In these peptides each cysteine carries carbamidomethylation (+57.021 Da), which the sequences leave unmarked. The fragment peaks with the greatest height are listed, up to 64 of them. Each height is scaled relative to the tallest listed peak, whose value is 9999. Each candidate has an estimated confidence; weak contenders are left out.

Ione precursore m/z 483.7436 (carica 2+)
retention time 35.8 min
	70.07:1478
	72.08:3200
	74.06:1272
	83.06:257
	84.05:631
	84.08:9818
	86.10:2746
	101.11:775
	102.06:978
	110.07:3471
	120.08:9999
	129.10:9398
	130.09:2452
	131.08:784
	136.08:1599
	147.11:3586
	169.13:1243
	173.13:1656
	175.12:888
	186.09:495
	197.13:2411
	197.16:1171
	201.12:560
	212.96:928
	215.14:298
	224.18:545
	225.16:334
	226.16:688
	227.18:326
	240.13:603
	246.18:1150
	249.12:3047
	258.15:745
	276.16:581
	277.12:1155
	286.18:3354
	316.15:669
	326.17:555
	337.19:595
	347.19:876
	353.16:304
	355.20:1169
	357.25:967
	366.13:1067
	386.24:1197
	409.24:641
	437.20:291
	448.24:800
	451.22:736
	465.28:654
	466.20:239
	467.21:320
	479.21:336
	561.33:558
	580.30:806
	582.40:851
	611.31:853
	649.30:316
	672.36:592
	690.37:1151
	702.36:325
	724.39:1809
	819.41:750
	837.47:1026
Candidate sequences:
#1 FEELTAEK - 99%
Modifications: none; Formula: C43H67N9O16; Calculated mass: 965.4706 Da; Precursor error: +2.1 ppm; Explained intensity: 58%; Cleavages seen: 7 of 7; Taxon: Dreissena polymorpha; Measured neutral mass: 965.473 Da; Order taken from the database: none
Fragment assignments: y1 at 147.11, y2 at 276.16, y3 at 347.19, y4 at 448.24, y5 at 561.33, y6 at 690.37, y7 at 819.41, b2 at 277.12, y1-H2O at 129.10, y1-NH3 at 130.09, y2-H2O at 258.15, y6-H2O at 672.36, a2 at 249.12, LTA internal at 286.18, T immonium at 74.06, E-H2O immonium at 84.05, K-NH3 immonium at 84.08, L/I immonium at 86.10, K immonium at 101.11, E immonium at 102.06, F immonium at 120.08
Likely also present: KLISDYVK, charge 2, m/z 483.29; its peaks: y2 at 246.18, y3 at 409.24, y5 at 611.31, y6 at 724.39, y7 at 837.47

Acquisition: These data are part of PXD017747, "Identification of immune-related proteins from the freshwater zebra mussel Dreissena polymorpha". Material from Dreissena polymorpha was analysed. Digestion of the proteins employed trypsin. The spectra were recorded on Q Exactive HF.